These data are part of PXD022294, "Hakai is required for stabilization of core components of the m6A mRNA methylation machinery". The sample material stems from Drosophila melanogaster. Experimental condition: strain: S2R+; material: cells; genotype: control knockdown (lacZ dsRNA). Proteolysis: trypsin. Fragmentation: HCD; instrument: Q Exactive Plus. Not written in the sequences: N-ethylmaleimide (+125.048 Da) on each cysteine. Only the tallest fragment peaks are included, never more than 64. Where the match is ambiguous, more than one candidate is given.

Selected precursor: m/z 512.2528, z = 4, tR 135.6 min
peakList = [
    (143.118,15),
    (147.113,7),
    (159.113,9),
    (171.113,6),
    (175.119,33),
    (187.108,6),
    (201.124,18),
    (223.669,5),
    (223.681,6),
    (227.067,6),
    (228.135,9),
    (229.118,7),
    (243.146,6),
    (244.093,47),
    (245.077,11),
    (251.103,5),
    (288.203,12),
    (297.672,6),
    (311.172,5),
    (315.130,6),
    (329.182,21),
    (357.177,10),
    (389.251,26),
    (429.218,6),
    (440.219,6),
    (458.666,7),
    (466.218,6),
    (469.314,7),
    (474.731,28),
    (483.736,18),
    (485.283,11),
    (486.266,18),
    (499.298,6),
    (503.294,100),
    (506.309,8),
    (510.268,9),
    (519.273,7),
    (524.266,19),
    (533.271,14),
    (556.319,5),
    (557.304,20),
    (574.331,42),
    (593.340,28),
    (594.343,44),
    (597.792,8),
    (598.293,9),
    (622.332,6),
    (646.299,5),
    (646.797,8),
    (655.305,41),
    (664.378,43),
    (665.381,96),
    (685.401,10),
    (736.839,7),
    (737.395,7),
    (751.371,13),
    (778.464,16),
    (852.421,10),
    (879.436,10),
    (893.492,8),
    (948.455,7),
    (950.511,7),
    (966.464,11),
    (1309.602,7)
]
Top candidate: KHENLEQSVEDYANTIR 99%
Modified residues: none | Formula: C86H136N26O32 | Calculated mass: 2044.9814 Da | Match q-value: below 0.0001 | Neutral mass: 2044.982 Da | Stretches of unproven order: K1-L5
Labelled peaks: 159.11 int. SV-CO | 175.12 y1 | 187.11 int. SV | 201.12 int. VE-CO | 227.07 int. ED-H2O | 228.14 int. NL | 229.12 int. VE | 243.15 y4-H2O++ | 245.08 int. ED | 288.20 y2 | 311.17 int. NTI-H2O | 329.18 int. NTI | 389.25 y3 | 440.22 b7++ | 474.73 b8-H2O++ | 483.74 b8++ | 485.28 y4-H2O | 486.27 y4-NH3 | 503.29 y4 | 524.27 b9-H2O++ | 533.27 b9++ | 556.32 y5-H2O | 557.30 y5-NH3 | 574.33 y5 | 597.79 b10++ | 598.29 b10++ 13C | 622.33 b5 | 646.30 b11-H2O++ | 646.80 b11-NH3++ | 655.31 b11++ | 736.84 b12++ | 737.40 y6 | 751.37 b6 | 852.42 y7 | 879.44 b7 | 948.46 b8-H2O | 966.46 b8 | 1309.60 b11
Another precursor seems to contribute: AGDIASAFLR [z=2] - 244.09 b3 | 357.18 b4 | 506.31 y4 | 593.34 y5 | 664.38 y6